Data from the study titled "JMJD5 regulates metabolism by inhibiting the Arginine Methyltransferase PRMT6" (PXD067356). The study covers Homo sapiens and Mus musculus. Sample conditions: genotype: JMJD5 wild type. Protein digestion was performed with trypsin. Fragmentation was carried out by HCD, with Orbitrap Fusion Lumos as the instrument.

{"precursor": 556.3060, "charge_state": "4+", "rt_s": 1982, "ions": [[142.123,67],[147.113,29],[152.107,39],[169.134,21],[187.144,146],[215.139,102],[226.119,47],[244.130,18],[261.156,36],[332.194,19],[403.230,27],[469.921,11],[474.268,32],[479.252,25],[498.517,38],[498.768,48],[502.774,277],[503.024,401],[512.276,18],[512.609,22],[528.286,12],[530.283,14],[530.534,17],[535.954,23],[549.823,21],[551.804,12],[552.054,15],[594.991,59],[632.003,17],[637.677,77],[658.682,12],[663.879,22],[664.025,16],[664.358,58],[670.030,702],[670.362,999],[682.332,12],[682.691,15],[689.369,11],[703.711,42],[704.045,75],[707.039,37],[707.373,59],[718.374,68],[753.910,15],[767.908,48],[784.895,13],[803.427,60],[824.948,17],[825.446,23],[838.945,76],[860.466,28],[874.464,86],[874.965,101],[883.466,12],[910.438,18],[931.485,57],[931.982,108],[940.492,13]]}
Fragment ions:
* 147.113 = y1 +K
* 261.156 = y2 +N
* 332.194 = y3 +A
* 403.230 = y4 +A
* 474.268 = y5 +A
* 549.823 = y11^2
* 663.879 = y13^2 +LD
* 594.991 = y17^3
* 637.677 = y18^3 +Q
* 670.030 = y19^3 +P
* 502.774 = y19^4
* 703.711 = y20^3 +T
* 215.139 = b2 +LT
* 825.446 = b15^2
* 244.130 = y2-17
* 883.466 = y17-17^2
* 187.144 = a2
* 551.804 = precursor-18^4
* 552.054 = precursor-17^4
* 682.332 = int. PQGQRD
* 503.024 = y19^4 M+1
* 670.362 = y19^3 M+1
* 704.045 = y20^3 M+1
Assignment: LTPQGQRDLDRIAGQVAAANK, 99%
PTMs: none; Formula: C93H160N32O31; Theoretical neutral mass: 2221.1927 Da; Matched intensity: 70%; Bond coverage: 12 of 20; Measured neutral mass: 2221.195 Da; Residues whose order the peaks leave open: G5-D8, L9-D10, R11-Q15